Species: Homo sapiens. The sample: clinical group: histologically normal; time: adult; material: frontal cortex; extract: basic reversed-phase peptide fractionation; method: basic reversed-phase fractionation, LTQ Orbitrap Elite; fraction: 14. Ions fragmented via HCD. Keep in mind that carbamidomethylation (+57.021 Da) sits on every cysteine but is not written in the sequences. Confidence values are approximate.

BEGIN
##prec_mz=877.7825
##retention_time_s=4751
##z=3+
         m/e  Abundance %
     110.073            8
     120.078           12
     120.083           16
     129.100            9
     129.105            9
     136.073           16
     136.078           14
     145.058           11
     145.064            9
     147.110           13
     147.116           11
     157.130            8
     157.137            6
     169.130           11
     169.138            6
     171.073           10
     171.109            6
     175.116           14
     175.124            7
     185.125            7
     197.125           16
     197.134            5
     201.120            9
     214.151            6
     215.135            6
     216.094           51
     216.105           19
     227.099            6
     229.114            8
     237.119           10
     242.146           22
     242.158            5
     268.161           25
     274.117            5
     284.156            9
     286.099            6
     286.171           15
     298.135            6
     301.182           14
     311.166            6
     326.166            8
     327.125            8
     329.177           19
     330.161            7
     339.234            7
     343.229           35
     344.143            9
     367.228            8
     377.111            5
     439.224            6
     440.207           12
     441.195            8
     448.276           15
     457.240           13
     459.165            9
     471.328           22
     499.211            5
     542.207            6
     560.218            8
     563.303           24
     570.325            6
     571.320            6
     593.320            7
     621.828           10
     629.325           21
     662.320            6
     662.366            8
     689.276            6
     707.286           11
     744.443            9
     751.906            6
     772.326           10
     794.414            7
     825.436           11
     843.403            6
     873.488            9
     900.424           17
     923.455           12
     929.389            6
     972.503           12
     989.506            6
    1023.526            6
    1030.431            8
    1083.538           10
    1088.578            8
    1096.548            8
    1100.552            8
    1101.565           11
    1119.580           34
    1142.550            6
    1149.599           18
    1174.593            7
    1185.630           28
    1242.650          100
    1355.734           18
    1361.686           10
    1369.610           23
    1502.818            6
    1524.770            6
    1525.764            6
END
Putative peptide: SGALQLTDLDDFIGPSQECIKPVK
Confidence: 99%
Modified residues: only the fixed ones
Elemental formula: C115H187N29O39S
Theoretical neutral mass: 2630.3262 Da
Matched intensity: 25%
Cleavages seen: 12 of 23
Protein: Cytosolic iron-sulfur assembly component 3 (CIAO3, Q9H6Q4)
Position in protein: 6-29
Organism: Homo sapiens
Order not fixed by the main ion series: S1-G2, A3-Q5, T7-D11, S16-Q17, C19-I20, K21-V23
Fragment ions:
1242.65	y(11)
1185.63	y(10)
471.33	y(4)
1355.73	y(12)
120.08	imm(F)
147.11	y(1)
457.24	b(5)
145.06	b(2)
621.83	y(11)^2+
744.44	y(6)
344.14	DLD internal
873.49	y(7)
1088.58	y(9)
593.32	y(10)^2+
1525.76	b(15)-H2O
751.91	y(13)^2+
570.33	b(6)
439.22	b(5)-H2O
1502.82	y(13)
Likely co-fragmented peptide: LGLGDSVDLHVYEIPVEYQTVQR (3+, m/z 877.46): y(6) 794.41, y(7) 923.46, y(9) 1119.58, y(12) 1524.77